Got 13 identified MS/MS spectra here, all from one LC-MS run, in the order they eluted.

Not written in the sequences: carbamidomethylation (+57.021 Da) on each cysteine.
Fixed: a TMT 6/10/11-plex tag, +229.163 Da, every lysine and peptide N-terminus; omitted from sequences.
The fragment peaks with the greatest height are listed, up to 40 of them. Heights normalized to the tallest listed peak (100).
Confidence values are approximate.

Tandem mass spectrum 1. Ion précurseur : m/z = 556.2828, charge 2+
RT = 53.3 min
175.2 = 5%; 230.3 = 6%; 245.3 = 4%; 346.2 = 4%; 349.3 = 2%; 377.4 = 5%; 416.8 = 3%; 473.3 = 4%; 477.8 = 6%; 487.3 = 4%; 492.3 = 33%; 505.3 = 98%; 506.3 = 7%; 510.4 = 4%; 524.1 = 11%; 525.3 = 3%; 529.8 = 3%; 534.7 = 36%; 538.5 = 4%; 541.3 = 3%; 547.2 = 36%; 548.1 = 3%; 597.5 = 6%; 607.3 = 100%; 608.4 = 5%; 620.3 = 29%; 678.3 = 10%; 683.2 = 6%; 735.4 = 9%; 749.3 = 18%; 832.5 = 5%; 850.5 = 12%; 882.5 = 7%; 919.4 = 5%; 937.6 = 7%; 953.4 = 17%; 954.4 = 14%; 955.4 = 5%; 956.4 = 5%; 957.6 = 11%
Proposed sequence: FDDAATSR
Estimated confidence: secure, 99%
Close rivals: none found
Matched intensity: 70%
From protein: AB-hydrolase YheT (PAPYR_4699, A0ABQ8UM90)
Residues whose order the peaks leave open: none
Assigned peaks:
175.2	y1
346.2	y3-NH3
349.3	a1
487.3	y5-H2O
492.3	b2
505.3	y5
506.3	y5 isotope
547.2	precursor-H2O++
607.3	b3
608.4	b3 isotope
620.3	y6
678.3	b4
735.4	y7
749.3	b5
832.5	b6-H2O
850.5	b6
919.4	b7-H2O
937.6	b7

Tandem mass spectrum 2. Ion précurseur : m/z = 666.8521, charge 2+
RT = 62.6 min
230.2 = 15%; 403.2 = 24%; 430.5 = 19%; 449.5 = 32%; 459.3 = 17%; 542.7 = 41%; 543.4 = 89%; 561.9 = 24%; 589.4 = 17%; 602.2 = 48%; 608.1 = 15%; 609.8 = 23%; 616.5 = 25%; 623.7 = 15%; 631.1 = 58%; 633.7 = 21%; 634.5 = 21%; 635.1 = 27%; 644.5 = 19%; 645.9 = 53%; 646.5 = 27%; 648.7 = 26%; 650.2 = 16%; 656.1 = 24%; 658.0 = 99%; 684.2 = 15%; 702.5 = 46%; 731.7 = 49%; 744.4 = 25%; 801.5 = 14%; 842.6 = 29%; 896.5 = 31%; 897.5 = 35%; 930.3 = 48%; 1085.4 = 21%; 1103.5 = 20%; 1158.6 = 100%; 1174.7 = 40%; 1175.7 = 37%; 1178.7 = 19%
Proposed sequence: GSQELGEIDR
Estimated confidence: secure, 99%
Close rivals: none found
Matched intensity: 33%
From protein: Uncharacterized protein (PAPYR_6522, A0ABQ8UIU0)
Residues whose order the peaks leave open: G1-E4, I8-D9
Assigned peaks:
403.2	y3
589.4	y5
631.1	b4
658.0	precursor-H2O++
702.5	y6
744.4	b5
801.5	b6
930.3	b7
1158.6	b9

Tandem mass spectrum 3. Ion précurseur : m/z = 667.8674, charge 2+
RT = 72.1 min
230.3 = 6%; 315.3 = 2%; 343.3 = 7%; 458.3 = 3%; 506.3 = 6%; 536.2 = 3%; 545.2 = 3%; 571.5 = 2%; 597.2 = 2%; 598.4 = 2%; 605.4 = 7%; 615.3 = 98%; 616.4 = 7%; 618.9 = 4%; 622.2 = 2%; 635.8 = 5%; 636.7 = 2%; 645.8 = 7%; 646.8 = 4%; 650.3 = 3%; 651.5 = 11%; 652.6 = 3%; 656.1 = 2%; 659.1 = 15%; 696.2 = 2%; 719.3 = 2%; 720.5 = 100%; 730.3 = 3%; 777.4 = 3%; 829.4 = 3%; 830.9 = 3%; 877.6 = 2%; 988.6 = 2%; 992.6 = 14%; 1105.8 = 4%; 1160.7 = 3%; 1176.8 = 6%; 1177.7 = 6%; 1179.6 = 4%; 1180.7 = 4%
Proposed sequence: LYVDGPNTAR
Estimated confidence: secure, 99%
Close rivals: none found
Matched intensity: 75%
From protein: Transmembrane protein 62 (PAPYR_12401, A0ABQ8U1Y3)
Residues whose order the peaks leave open: P6-N7, T8-A9
Assigned peaks:
315.3	a1
343.3	b1
506.3	b2
597.2	y6-H2O
598.4	y6-NH3
605.4	b3
615.3	y6
616.4	y6 isotope
659.1	precursor-H2O++
720.5	b4
730.3	y7
777.4	b5
829.4	y8
988.6	b7
992.6	y9
1160.7	b9

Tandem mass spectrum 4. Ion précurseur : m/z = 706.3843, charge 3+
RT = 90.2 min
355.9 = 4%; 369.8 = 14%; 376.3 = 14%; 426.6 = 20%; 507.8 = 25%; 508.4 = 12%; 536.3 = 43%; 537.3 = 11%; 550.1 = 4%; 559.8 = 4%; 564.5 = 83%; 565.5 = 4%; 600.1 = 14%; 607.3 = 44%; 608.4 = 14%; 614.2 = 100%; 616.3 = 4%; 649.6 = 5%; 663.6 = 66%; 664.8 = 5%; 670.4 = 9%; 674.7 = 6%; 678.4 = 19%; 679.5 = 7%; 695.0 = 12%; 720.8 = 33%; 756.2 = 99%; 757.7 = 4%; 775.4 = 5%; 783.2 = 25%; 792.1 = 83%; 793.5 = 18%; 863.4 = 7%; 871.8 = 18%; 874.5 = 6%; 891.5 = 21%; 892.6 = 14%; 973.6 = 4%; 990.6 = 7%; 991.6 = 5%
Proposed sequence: CPNHLYLVVNAACK
Estimated confidence: secure, 99%
Close rivals: none found
Matched intensity: 75%
Residues whose order the peaks leave open: C1-H4
Assigned peaks:
369.8	b4++
376.3	y1
426.6	b5++
507.8	b6++
536.3	y2
537.3	y2 isotope
564.5	b7++
607.3	y3
608.4	y3 isotope
614.2	b8++
663.6	b9++
678.4	y4
679.5	y4 isotope
720.8	b10++
756.2	b11++
775.4	y5-NH3
871.8	b13++
874.5	y6-NH3
891.5	y6
892.6	y6 isotope
973.6	y7-NH3
990.6	y7
991.6	y7 isotope

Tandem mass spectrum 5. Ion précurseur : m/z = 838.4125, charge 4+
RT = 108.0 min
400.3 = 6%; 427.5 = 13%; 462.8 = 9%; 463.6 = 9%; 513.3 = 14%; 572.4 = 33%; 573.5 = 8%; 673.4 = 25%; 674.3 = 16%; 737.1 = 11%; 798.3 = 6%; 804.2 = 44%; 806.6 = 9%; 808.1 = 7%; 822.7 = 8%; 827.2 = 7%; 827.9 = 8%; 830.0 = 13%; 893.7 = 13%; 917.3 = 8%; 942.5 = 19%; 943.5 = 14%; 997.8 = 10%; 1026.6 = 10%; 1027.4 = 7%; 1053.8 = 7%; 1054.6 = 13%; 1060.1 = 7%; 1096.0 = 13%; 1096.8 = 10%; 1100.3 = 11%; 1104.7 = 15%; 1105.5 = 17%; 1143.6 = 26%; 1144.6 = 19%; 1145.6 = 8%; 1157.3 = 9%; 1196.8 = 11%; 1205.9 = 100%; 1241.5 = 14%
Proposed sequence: AVICPTAPLFDADHQQLTPECTCALHR
Estimated confidence: probable, 90%
Close rivals: none found
Matched intensity: 37%
From protein: Mitochondrial Rho GTPase 1 (PAPYR_2826, A0ABQ8UR30)
Residues whose order the peaks leave open: A1-V2, P5-A7, P8-L9, D11-Q16, L17-T18, P19-E20, C21-R27
Assigned peaks:
400.3	b2
513.3	b3
572.4	y9++
673.4	b4
893.7	y23+++
917.3	y7
942.5	b7
943.5	b7 isotope
997.8	b16++
1026.6	y17++
1100.3	y18++
1104.7	b18++
1143.6	y9
1144.6	y9 isotope

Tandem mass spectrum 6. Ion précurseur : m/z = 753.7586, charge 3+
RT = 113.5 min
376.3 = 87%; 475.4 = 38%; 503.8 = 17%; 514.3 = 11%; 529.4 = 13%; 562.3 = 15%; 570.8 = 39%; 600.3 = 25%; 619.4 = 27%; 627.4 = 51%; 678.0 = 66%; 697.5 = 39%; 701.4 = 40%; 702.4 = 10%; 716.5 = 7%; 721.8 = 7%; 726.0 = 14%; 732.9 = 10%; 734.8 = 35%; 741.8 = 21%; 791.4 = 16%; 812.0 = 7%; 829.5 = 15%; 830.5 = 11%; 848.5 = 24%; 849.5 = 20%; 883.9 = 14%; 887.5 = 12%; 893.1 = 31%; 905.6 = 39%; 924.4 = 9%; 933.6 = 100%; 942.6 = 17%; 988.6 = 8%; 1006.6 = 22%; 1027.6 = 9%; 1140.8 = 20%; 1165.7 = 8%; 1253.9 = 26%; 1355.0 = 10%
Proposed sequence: SLVATPDGGLITGGGDGSVK
Estimated confidence: secure, 99%
Close rivals: none found
Matched intensity: 86%
From protein: U3 small nucleolar RNA-associated protein 21 (PAPYR_10225, A0ABQ8U6E8)
Residues whose order the peaks leave open: S1-V3, P6-G9, G15-D16, G17-S18
Assigned peaks:
376.3	y1
475.4	y2
503.8	y9++
529.4	b3
570.8	b10++
600.3	b4
619.4	y4
627.4	b11++
678.0	b12++
697.5	b13-H2O++
701.4	b5
702.4	b5 isotope
716.5	y5-H2O
726.0	b14-H2O++
734.8	b14++
791.4	y6
812.0	b16-H2O++
848.5	y7
887.5	y8-H2O
893.1	b18++
905.6	y8
933.6	b19-H2O++
942.6	b19++ or a8
988.6	y9-H2O
1006.6	y9
1027.6	b9
1140.8	b10
1253.9	b11
1355.0	b12

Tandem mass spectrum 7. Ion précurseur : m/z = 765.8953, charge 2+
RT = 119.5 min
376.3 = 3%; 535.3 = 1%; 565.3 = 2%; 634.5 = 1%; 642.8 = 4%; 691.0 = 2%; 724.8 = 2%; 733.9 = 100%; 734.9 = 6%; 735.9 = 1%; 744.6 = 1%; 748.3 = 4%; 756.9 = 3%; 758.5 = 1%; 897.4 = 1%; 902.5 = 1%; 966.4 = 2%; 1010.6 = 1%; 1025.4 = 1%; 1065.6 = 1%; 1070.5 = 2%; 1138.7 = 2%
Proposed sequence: EM(ox)FALEVFGSR
Estimated confidence: probable, 90%
Close rivals: none found
Matched intensity: 6%
From protein: Alpha-1,3/1,6-mannosyltransferase ALG2 (PAPYR_3343, A0ABQ8UMC4)
Residues whose order the peaks leave open: E1-E6, F8-R11
Assigned peaks:
565.3	y5
756.9	precursor-H2O++
966.4	b6
1065.6	b7

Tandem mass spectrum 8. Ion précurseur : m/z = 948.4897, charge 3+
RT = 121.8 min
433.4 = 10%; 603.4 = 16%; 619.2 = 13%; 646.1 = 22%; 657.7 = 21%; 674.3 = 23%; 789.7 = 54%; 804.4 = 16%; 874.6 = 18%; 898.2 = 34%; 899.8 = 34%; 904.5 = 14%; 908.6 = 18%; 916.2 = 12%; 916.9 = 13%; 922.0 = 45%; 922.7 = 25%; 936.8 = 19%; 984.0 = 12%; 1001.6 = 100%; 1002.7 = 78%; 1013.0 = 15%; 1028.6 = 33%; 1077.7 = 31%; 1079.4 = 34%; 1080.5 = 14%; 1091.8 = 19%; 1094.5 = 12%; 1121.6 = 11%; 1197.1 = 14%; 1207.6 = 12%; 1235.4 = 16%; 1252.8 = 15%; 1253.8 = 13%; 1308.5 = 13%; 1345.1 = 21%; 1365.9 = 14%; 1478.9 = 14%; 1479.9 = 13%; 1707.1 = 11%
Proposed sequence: GIQEFCDQTGLINHPDWNLK
Estimated confidence: secure, 99%
Close rivals: none found
Matched intensity: 51%
From protein: Dynein heavy chain 8 (PAPYR_5947, A0ABQ8ULL9)
Residues whose order the peaks leave open: G1-E4, C6-D7, T9-L11, N13-H14, N18-K20
Assigned peaks:
603.4	y3
657.7	b4
789.7	y4
804.4	b5
904.5	y5
922.0	b14++
1001.6	y6
1002.7	y6 isotope
1079.4	b7
1080.5	b7 isotope
1094.5	y16++
1207.6	b8
1252.8	y8
1253.8	y8 isotope
1365.9	y9
1478.9	b11 or y10

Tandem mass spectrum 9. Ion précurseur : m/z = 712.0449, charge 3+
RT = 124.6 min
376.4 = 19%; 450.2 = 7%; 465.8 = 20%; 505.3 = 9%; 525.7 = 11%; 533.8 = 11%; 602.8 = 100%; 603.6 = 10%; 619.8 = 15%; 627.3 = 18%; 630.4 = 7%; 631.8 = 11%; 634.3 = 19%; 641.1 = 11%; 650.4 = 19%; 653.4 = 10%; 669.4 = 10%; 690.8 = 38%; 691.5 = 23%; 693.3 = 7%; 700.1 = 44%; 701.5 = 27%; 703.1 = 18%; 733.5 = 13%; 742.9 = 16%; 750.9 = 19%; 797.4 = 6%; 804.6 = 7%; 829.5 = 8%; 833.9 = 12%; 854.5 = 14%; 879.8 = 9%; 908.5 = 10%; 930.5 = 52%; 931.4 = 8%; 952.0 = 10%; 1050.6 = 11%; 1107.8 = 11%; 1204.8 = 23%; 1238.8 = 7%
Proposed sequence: ALAAASDTPGPVGFSIMSGR
Estimated confidence: probable, 90%
Close rivals: none found
Matched intensity: 53%
From protein: Outer membrane protein (PAPYR_5865, A0ABQ8UGU1)
Residues whose order the peaks leave open: A1-D7, P11-V12, S15-I16, M17-S18, G19-R20
Assigned peaks:
450.2	y4
465.8	b8++
525.7	y10++
533.8	b10-H2O++
602.8	y12++
641.1	b12++
650.4	y6
653.4	y13++
669.4	b13++
742.9	b14++
797.4	y7
829.5	b7
854.5	y8
908.5	b17++ or y19-H2O++
930.5	b8
931.4	b8 isotope
952.0	b18++
1050.6	y10
1107.8	y11
1204.8	y12

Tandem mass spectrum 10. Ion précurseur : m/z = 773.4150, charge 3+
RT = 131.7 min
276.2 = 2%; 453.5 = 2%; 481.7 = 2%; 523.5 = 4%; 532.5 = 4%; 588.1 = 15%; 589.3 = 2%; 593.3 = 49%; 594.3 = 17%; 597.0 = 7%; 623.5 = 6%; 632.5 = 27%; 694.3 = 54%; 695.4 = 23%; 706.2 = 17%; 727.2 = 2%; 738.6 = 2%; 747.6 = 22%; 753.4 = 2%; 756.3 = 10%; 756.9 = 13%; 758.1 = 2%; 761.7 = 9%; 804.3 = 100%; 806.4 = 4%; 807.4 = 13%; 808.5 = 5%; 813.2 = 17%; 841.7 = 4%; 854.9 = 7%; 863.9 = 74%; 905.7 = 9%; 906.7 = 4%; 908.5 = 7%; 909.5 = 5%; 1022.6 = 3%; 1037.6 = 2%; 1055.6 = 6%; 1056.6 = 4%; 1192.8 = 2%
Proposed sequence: YVSNLVGTEAFTITPGYTR
Estimated confidence: secure, 99%
Close rivals: none found
Matched intensity: 89%
From protein: Narbonolide/10-deoxymethynolide synthase PikA1 (PAPYR_8948, A0ABQ8U9J5)
Residues whose order the peaks leave open: Y1-L5, V6-E9, P15-Y17, T18-R19
Assigned peaks:
276.2	y2
588.1	b9-H2O++
593.3	y5
594.3	y5 isotope
597.0	b9++
623.5	b10-H2O++
632.5	b10++
694.3	y6
695.4	y6 isotope
706.2	b11++
747.6	b12-H2O++
756.3	b12++
804.3	b13-H2O++ or y15-H2O++
806.4	b5
807.4	y7
808.5	y7 isotope
813.2	b13++ or y15++
863.9	b14++
905.7	b6 or y17-NH3++
908.5	y8
909.5	y8 isotope
1055.6	y9
1056.6	y9 isotope
1192.8	b9

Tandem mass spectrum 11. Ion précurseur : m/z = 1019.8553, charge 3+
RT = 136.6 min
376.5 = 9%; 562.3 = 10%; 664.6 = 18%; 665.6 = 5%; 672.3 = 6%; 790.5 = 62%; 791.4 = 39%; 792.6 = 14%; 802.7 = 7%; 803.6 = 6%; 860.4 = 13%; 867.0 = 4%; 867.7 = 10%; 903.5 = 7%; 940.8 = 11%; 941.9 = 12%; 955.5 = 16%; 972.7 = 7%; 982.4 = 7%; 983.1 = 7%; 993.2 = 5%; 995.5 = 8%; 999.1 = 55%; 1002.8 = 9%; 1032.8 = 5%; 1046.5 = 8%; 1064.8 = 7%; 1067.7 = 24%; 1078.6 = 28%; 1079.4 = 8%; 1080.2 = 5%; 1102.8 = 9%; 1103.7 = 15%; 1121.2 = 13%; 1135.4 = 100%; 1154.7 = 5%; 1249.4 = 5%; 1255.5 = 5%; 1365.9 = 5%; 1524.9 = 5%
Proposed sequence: VTVRPTEAEDFEEFM(ox)QLPMWK
Estimated confidence: probable, 90%
Close rivals: none found
Matched intensity: 30%
From protein: Narbonolide/10-deoxymethynolide synthase PikA1 (PAPYR_8948, A0ABQ8U9J5)
Residues whose order the peaks leave open: V1-D10, F11-E12, M15-Q16, P18-M19
Assigned peaks:
376.5	y1
562.3	y2
664.6	b10++
790.5	y4
791.4	y4 isotope
802.7	b12++
867.0	b13++
903.5	y5
940.8	b14++
995.5	b7-NH3

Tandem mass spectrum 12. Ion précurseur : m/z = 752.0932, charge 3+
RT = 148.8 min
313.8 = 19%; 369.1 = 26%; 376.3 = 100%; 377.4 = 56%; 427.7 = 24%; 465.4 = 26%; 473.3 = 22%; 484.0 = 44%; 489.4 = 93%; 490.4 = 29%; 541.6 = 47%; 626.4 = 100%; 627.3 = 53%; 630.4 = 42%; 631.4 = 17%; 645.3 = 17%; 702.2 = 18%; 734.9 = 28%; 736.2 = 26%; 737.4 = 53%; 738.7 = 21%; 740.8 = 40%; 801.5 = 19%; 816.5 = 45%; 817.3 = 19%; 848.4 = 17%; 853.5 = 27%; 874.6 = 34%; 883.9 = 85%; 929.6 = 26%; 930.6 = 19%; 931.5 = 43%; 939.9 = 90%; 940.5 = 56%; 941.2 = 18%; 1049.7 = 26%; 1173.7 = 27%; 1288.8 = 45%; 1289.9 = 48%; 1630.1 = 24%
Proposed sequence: FPGVWLEDDIVQHLK
Estimated confidence: secure, 99%
Close rivals: none found
Matched intensity: 64%
From protein: Uncharacterized protein (PAPYR_1240, A0ABQ8USG1)
Residues whose order the peaks leave open: F1-V4, E7-D8, V11-Q12
Assigned peaks:
313.8	y3++
376.3	y1
465.4	b6++
484.0	y6++
489.4	y2
490.4	y2 isotope
541.6	y7++
626.4	y3
627.3	y3 isotope
630.4	b4
631.4	b4 isotope
645.3	b9++
816.5	b5
817.3	b5 isotope
853.5	y5
874.6	b13-H2O++
883.9	b13++
929.6	b6
930.6	b6 isotope
939.9	y14++ or b14++
1173.7	b8
1288.8	b9

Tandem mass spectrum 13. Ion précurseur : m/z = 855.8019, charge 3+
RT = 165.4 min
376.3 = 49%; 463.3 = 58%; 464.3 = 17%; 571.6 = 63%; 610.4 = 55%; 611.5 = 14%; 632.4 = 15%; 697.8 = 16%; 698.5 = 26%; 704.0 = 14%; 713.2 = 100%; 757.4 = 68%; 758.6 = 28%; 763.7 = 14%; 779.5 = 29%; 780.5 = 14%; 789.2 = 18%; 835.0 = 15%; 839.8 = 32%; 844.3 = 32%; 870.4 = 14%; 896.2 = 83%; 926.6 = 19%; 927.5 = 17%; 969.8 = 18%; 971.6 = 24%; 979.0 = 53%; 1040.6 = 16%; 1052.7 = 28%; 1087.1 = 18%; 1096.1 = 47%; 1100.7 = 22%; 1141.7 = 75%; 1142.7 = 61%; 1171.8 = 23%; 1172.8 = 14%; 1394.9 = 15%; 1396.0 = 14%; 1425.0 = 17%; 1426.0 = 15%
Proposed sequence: AAFLFFNTPGVAETIM(ox)FSK
Estimated confidence: secure, 99%
Close rivals: none found
Matched intensity: 73%
From protein: Ribosome production factor 1 (PAPYR_6219, A0ABQ8UI52)
Residues whose order the peaks leave open: A1-L4, P9-V11
Assigned peaks:
376.3	y1
463.3	y2
464.3	y2 isotope
610.4	y3
611.5	y3 isotope
632.4	b4
697.8	b11++
704.0	y11-H2O++
713.2	y11++
757.4	y4
763.7	y12++
779.5	b5
780.5	b5 isotope
789.2	b13-H2O++
870.4	y5
896.2	b15-H2O++
926.6	b6
969.8	b16-H2O++
971.6	y6
979.0	b16++
1040.6	b7
1100.7	y7
1141.7	b8
1142.7	b8 isotope
1171.8	y8
1172.8	y8 isotope
1394.9	b11
1396.0	b11 isotope

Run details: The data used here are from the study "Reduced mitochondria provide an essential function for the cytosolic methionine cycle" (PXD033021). Sample from Paratrimastix pyriformis. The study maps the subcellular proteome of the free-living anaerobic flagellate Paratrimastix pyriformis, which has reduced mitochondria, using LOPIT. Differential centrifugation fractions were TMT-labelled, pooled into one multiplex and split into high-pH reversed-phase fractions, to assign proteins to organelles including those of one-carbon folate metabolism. Sample conditions: material: cells; tmt channels: differential centrifugation subcellular fractions (LOPIT). Digested with trypsin. The instrument was Orbitrap Fusion, and the fragmentation method was CID. The fragment scans are low resolution (about ±0.5 m/z).